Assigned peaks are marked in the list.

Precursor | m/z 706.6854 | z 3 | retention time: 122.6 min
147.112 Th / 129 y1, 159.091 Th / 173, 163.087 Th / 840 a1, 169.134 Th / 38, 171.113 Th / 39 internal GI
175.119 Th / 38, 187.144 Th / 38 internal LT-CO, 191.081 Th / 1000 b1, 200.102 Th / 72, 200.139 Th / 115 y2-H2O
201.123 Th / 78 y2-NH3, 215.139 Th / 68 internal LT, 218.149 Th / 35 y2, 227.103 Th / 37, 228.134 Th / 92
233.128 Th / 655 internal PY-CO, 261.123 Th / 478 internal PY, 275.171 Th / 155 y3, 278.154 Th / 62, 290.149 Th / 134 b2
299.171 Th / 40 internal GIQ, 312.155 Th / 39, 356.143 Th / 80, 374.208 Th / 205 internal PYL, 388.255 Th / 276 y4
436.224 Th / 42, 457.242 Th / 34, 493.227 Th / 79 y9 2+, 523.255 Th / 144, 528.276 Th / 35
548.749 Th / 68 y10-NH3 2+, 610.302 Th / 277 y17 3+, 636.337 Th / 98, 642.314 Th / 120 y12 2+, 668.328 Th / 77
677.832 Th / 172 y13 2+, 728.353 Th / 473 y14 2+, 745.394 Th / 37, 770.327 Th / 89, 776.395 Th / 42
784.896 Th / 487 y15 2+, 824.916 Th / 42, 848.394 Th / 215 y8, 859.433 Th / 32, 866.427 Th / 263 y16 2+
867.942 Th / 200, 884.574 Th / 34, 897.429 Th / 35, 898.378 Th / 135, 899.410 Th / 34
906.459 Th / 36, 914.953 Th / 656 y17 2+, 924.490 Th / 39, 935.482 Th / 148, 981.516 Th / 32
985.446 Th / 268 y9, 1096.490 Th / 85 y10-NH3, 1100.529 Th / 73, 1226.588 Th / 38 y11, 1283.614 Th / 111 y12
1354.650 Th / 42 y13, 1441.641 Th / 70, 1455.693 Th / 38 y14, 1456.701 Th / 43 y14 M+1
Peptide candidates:
#1 [Carbamyl]-FVPYLTAGIQHGC[Carbamidomethyl]QDLGAK, probability 0.90
Modified residues: carbamylation on the N-terminus and carbamidomethylation on C13
Molecular formula: C94H144N26O28S
Calculated monoisotopic mass: 2117.0364 Da
Mass error: -1.0 ppm
Bonds covered: 14 of 18
Source protein: Inosine-5'-monophosphate dehydrogenase (NEMVEDRAFT_v1g177384, A7RG06)
Location: 456-474
Neutral mass: 2117.034 Da
Order not shown by the fragments: I9-Q10, G12-D15

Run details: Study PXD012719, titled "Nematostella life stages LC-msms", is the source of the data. Source species: Nematostella vectensis. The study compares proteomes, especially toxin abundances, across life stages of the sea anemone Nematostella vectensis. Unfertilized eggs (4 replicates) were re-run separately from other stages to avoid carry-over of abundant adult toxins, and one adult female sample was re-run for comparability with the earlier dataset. Protein cleavage by trypsin. For these measurements the instrument was Q Exactive and fragmentation was done by HCD.